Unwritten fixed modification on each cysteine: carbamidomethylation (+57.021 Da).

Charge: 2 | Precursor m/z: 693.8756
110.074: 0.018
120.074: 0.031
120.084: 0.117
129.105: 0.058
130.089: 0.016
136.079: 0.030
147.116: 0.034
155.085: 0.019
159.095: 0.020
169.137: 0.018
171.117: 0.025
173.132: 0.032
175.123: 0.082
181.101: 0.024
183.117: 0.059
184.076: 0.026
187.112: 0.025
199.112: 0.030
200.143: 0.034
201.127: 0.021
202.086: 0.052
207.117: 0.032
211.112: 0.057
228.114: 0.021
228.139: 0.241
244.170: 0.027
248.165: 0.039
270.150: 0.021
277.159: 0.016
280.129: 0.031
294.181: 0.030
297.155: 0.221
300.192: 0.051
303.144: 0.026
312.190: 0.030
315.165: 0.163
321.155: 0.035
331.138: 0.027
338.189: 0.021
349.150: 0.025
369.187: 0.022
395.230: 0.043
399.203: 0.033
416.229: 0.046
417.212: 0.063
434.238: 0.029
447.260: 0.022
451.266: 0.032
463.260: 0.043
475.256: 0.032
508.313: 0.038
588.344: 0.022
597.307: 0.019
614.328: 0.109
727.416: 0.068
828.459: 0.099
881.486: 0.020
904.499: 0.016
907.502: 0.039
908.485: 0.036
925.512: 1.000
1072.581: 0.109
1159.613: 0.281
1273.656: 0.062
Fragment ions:
* 451.266 = y3 +LYR
* 614.328 = y4 +Y
* 727.416 = y5 +I
* 828.459 = y6 +T
* 925.512 = y7 +P
* 463.260 = y7++
* 1072.581 = y8 +F
* 1159.613 = y9 +S
* 1273.656 = y10 +N
* 315.165 = b3 +INS
* 321.155 = y2-NH3
* 434.238 = y3-NH3
* 597.307 = y4-NH3
* 907.502 = y7-H2O
* 908.485 = y7-NH3
* 297.155 = b3-H2O
* 294.181 = PTI-H2O internal
* 312.190 = PTI internal
* 331.138 = NSF-H2O internal
* 349.150 = NSF internal
* 475.256 = PTIY internal
First choice: INSFPTIYLYR, very high, 99%
Modifications: none; Formula: C67H99N15O17; Theoretical neutral mass: 1385.7343 Da; Intensity explained: 60%; Bond coverage: 8 of 10; Source protein: Protein disulfide-isomerase (5565441, Q1HR78); Protein positions: 439-449; Order not fixed by the main ion series: L9-R11

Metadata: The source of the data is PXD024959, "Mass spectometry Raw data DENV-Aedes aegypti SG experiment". Species in the dataset: Aedes aegypti and Dengue virus. The protein sample was treated with trypsin for digestion.